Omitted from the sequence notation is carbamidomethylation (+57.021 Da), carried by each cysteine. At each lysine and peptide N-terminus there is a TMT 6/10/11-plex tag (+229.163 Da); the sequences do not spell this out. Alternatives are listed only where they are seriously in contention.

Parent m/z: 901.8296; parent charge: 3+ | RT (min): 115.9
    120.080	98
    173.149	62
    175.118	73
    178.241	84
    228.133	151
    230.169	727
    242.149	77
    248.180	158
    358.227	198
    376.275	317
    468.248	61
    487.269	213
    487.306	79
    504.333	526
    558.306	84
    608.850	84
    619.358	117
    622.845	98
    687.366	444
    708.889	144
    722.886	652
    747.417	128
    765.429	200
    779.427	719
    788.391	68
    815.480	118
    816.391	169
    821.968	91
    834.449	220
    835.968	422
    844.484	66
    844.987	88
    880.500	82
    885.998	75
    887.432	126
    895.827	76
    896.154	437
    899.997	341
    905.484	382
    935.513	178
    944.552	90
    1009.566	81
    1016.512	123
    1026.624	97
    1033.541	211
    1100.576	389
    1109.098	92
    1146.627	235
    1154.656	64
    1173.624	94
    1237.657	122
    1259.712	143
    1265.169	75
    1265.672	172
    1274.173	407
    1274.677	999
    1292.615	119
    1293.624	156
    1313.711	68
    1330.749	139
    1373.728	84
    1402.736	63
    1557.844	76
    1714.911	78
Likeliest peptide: QEAEEAKEALLQASQDQK
Certainty: 0.99
Calculated mass: 2702.4695 Da
Matched intensity: 68%
Backbone bonds with an ion: 16 of 17
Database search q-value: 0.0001
Source protein: FERM domain-containing protein (MSN, A0ABI7X2K5)
Position in protein: 470-487
Order not shown by the fragments: none
Fragment ions:
tag ion 230.17
internal-LQ 242.15
b1 358.23
y1 376.28
b2 487.27
y2-NH3 487.31
y2 504.33
b3 558.31
y3 619.36
b7^2 622.85
b8^2 687.37
b9^2 722.89
y4 747.42
b10^2 779.43
a5 788.39
b5 816.39
y5 834.45
b11^2 835.97
b6 887.43
precursor-H2O^3 895.83
precursor-NH3^3 896.15
b12^2 900.00
y6 905.48
b13^2 935.51
y13^2 944.55
y7-NH3 1016.51
y7 1033.54
b16^2 1100.58
y16^2 1109.10
y8 1146.63
y17^2 1173.62
y9 1259.71
y10-NH3 1313.71
y10 1330.75
b8 1373.73
b10 1557.84

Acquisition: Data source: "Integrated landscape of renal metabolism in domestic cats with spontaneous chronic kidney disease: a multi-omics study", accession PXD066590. The sample comes from Felis catus. Sample details: material: kidney cortex. Peptides were generated by digestion with trypsin. For these measurements the instrument was Orbitrap Fusion Lumos.